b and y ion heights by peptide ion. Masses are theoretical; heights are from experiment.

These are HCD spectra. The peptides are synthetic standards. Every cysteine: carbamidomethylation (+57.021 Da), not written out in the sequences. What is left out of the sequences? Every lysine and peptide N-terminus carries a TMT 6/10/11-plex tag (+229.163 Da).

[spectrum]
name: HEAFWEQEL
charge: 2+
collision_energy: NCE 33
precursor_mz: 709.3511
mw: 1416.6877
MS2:
132.102/14 [y1]
261.145/4 [y2]
357.692/11 [b4(2+)]
367.229/12 [b1]
389.203/5 [y3]
450.732/29 [b5(2+)]
496.272/19 [b2]
515.253/59 [b6(2+)]
567.309/46 [b3]
579.282/26 [b7(2+)]
643.804/12 [b8(2+)]
714.377/100 [b4]
900.457/39 [b5]
1029.499/40 [b6]
1157.558/9 [b7]
1286.600/1 [b8]

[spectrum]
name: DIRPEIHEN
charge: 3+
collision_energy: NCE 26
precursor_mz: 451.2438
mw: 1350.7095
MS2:
133.061/8 [y1]
262.103/4 [y2]
307.695/5 [b3(2+)]
345.197/56 [b1]
399.162/3 [y3]
420.742/14 [b5(2+)]
458.281/2 [b2]
477.285/23 [b6(2+)]
504.267/41 [y8(2+)]
512.246/2 [y4]
545.814/100 [b7(2+)]
610.335/22 [b8(2+)]
738.342/4 [y6]
953.562/2 [b6]

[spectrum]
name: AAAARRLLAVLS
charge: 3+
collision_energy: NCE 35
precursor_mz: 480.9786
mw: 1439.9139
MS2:
106.050/30 [y1]
219.134/40 [y2]
301.207/5 [b1]
335.714/5 [b5(2+)]
372.244/5 [b2]
413.764/14 [b6(2+)]
443.282/5 [b3]
470.306/9 [b7(2+)]
514.319/2 [b4]
526.848/16 [b8(2+)]
562.367/95 [b9(2+)]
570.864/5 [y11(2+)]
611.901/100 [b10(2+)]
668.443/7 [b11(2+)]
670.420/2 [b5]
771.509/2 [y7]